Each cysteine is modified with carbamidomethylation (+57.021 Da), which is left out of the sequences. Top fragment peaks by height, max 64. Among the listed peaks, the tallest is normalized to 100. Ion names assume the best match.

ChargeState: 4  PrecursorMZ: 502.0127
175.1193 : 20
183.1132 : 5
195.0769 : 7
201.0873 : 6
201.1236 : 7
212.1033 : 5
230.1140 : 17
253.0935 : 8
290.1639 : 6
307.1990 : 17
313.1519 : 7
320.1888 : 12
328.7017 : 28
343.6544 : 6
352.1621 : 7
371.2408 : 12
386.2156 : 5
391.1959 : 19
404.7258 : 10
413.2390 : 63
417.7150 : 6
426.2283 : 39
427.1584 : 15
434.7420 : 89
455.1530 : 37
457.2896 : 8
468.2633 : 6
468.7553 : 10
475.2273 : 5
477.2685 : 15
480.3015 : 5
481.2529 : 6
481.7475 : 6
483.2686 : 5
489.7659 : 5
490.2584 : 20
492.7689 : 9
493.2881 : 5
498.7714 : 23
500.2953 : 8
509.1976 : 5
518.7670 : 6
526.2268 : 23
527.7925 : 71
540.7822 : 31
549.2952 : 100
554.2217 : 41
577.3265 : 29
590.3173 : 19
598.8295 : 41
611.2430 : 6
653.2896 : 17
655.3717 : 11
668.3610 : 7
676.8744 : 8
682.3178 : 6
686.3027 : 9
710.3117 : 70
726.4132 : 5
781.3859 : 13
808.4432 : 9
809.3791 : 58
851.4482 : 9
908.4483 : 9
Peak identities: {"175.1193": "y1", "500.2953": "y4", "328.7017": "y5²⁺", "386.2156": "y6²⁺", "434.7420": "y7²⁺", "290.1639": "y7³⁺", "498.7714": "y8²⁺", "549.2952": "y9²⁺", "598.8295": "y10²⁺", "676.8744": "y12²⁺", "726.4132": "y13²⁺", "455.1530": "b4", "554.2217": "b5", "653.2896": "b6", "710.3117": "b7", "809.3791": "b8", "908.4483": "b9", "483.2686": "y4-NH3", "320.1888": "y5-NH3²⁺", "851.4482": "y7-NH3", "426.2283": "y7-NH3²⁺", "489.7659": "y8-H2O²⁺", "490.2584": "y8-NH3²⁺", "540.7822": "y9-NH3²⁺", "590.3173": "y10-NH3²⁺", "668.3610": "y12-NH3²⁺", "427.1584": "a4", "526.2268": "a5", "682.3178": "a7", "781.3859": "a8", "183.1132": "int(VT-H2O)", "201.1236": "int(VT)", "212.1033": "int(TQ-H2O)", "230.1140": "int(TQ)", "253.0935": "int(DH)", "352.1621": "int(DHV)"}
Peptide matches:
* SDDHVVGVVTQPDRPK[Carbamyl]GR (0.90)
Theoretical neutral mass: 2004.0137 Da; Backbone bonds with an ion: 12 of 17; From protein: Methionyl-tRNA formyltransferase (fmt, A0A0S4KV64); Protein's organism: Candidatus Nitrospira; Residues the ladder does not order: S1-H4, P15-G17

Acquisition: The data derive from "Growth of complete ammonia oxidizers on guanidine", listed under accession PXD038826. The sample material stems from Candidatus Nitrospira inopinata. Enzymatic digestion was performed using trypsin. Note that the data were acquired on Q Exactive HF with HCD fragmentation.